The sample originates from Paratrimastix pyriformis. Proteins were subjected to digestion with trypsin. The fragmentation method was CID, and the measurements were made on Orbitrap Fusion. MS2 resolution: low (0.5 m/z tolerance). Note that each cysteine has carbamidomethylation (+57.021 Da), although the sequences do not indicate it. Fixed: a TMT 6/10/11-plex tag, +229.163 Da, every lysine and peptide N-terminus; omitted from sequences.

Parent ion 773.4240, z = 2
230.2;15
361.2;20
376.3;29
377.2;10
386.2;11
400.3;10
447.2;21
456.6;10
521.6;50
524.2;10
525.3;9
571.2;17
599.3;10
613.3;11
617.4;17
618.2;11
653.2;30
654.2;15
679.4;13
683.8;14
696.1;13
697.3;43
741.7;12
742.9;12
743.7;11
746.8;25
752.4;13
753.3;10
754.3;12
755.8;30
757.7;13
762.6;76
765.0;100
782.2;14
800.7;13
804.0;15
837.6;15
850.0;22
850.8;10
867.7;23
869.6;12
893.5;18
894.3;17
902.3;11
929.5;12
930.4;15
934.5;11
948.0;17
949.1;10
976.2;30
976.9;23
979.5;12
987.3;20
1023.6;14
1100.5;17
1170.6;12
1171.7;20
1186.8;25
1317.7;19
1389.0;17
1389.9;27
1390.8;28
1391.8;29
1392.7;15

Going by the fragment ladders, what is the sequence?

The precursor at m/z 773.4240 with charge 2+ has a neutral mass of 1544.833 Da.

y series, C-terminal residue first, counted from water plus a proton (19.018):
y1 376.3: +357.3 = K(+229.16)
y2 447.2: +70.9 = A
y4 617.4: +170.2 = a gap (could be A + V, or G + L/I, in either order)
y6 893.5: +276.1 = a gap (could be E + F, or E + M(+15.99), or L/I + Y, in either order)
What remains between the final y ion and the whole peptide (MH+)? 652.3 = a stretch that the mass alone does not identify

b ions read from the N-terminal end; the starting point is a proton (1.007):
b1 361.2: +360.2 = M with the terminal +229.16
b2 524.2: +163.0 = Y
b3 653.2: +129.0 = E
b4 782.2: +129.0 = E
b5 929.5: +147.3 = F
b ion 1170.6: +241.1 = a gap (could be L/I + Q, in either order)
Interval from the last b ion to the full peptide (MH+ less H2O): 357.2 = K(+229.16)

Putting the steps together: MYEEF(170.2 Da)AK. This is not a full sequence.

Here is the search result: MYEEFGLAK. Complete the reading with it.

Gap 170.2 -> GL (170.106)
Its calculated mass is 1544.831 Da, and the precursor gives 1544.833.

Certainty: very high, 99%
Annotated peaks: [(361.2, "b1"), (376.3, "y1"), (377.2, "y1 iso1"), (447.2, "y2"), (524.2, "b2"), (617.4, "y4"), (653.2, "b3"), (654.2, "b3 iso1"), (782.2, "b4"), (893.5, "y6"), (929.5, "b5"), (1170.6, "b8")]